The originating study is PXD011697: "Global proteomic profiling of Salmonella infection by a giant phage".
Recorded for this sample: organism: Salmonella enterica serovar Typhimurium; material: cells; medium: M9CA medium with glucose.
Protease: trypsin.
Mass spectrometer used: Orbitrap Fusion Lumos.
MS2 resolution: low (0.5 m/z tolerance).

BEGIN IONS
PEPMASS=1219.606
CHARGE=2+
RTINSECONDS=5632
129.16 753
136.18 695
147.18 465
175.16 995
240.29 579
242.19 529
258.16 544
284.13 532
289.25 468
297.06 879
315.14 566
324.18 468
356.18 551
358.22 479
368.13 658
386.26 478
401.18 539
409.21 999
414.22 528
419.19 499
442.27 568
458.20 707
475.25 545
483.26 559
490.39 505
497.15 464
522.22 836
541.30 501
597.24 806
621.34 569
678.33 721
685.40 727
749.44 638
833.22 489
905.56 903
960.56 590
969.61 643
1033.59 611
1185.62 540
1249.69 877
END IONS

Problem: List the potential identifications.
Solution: EQGVNSVFSQLSEQGVQVLSM[Oxidation]R - 99%

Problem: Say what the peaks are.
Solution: y1 175.16 | b2 258.16 | b3-H2O 297.06 | b3 315.14 | a4 386.26 | y3 409.21 | b4 414.22 | y4 522.22 | b6-H2O 597.24 | y5 621.34 | y6 749.44 | y8 905.56 | y9 1033.59 | y11 1249.69

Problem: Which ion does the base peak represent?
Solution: m/z 409.21, ion y3, the last 3 residues (SMR), charge 1+.